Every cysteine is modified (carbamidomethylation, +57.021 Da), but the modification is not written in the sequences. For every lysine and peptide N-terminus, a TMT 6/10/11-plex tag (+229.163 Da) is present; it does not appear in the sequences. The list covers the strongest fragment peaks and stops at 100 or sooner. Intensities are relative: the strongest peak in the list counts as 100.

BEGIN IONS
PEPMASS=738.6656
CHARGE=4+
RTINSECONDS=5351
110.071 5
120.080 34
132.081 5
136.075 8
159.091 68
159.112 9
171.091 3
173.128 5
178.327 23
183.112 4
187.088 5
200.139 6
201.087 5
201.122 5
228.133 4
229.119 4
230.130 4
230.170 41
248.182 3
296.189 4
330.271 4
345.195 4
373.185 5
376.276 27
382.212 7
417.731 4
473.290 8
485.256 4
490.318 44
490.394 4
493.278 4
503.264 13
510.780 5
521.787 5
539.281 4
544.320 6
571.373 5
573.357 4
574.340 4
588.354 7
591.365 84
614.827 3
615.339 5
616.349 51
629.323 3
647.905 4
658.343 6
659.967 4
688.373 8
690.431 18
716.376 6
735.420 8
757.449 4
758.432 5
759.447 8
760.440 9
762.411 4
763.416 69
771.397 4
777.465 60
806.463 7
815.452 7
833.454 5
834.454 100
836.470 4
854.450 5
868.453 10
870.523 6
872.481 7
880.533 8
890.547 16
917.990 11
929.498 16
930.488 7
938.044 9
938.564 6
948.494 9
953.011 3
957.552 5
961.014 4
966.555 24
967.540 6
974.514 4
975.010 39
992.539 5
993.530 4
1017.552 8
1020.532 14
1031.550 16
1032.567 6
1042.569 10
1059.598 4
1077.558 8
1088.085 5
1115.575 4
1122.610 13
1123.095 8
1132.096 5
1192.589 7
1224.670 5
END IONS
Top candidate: DGTLFAWGN(deam)GEKVNIISVTNK
Reliability: very high, 99%
Alternatives: none close
Modified residues: deamidation on N9 | Calculated monoisotopic mass: 2950.6373 Da | Matched intensity: 75% | Bonds covered: 17 of 20 | Neutral mass: 2950.633 Da
Annotation: Imm-F at 120.080, Imm-W at 159.091, int(IS-CO) at 173.128, int(IS-H2O) at 183.112, int(NI-CO) at 200.139, int(IS) at 201.122, int(NI) at 228.133, whole tag at 230.170, y3++ at 296.189, b1+ at 345.195, y1+ at 376.276, y2-NH3+ at 473.290, b3-H2O+ at 485.256, y2+ at 490.318, b3+ at 503.264, int(KVN) at 571.373, y3-H2O+ at 573.357, y3-NH3+ at 574.340, a4+ at 588.354, y3+ at 591.365, b4+ at 616.349, y4+ at 690.431, a5+ at 735.420, y5-H2O+ at 759.447, y5-NH3+ at 760.440, b5+ at 763.416, y5+ at 777.465, a6+ at 806.463, b6+ at 834.454, b12++ at 868.453, y12++ at 880.533, y6+ at 890.547, b13++ at 917.990, y13++ at 938.044, y14-H2O++ at 957.552, y14++ at 966.555, b14++ at 975.010, a7+ at 992.539, b7+ at 1020.532, b15++ at 1031.550, y15++ at 1059.598, b8+ at 1077.558, b16++ at 1088.085, b17-H2O++ at 1122.610, b17-NH3++ at 1123.095, b9+ at 1192.589

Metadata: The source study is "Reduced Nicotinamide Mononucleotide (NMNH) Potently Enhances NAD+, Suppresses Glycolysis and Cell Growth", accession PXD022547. Organism of origin: Homo sapiens. Experimental condition: material: cultured cells. Digestion protease: trypsin. Fragmentation by HCD; spectra measured on Orbitrap Fusion Lumos.